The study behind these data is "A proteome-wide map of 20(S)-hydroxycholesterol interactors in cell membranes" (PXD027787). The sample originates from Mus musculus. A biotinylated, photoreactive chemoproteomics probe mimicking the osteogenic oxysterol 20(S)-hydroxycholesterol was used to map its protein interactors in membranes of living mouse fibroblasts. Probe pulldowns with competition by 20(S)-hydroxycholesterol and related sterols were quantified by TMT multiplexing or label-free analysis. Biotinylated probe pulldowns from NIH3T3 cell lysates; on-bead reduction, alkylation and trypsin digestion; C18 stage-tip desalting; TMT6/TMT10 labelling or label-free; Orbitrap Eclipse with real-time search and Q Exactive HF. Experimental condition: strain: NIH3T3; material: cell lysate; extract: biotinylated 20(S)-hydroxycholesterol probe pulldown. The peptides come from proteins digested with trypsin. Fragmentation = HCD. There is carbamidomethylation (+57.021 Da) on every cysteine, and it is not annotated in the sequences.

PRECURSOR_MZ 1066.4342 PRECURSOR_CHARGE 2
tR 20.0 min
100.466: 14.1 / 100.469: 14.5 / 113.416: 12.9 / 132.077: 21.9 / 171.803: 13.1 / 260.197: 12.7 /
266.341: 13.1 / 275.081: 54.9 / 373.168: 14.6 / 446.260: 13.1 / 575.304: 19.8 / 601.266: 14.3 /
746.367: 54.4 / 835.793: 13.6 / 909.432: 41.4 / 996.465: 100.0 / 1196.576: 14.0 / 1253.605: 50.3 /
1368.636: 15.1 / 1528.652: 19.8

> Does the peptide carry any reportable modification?
Nope.

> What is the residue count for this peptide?
Number of residues: 20.

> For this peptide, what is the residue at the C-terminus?
The residue is lysine (K).

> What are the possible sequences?
NCTGGNCDGSLSYGNEDAIK
Estimated probability: 99%

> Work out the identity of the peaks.
260.197  y2
446.260  y4
575.304  y5
746.367  y7
909.432  y8
996.465  y9
1196.576  y11
1253.605  y12
1368.636  y13
1528.652  y14
275.081  b2

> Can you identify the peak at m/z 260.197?
That peak, m/z 260.197, is y2: the last 2 residues (IK), charge 1+.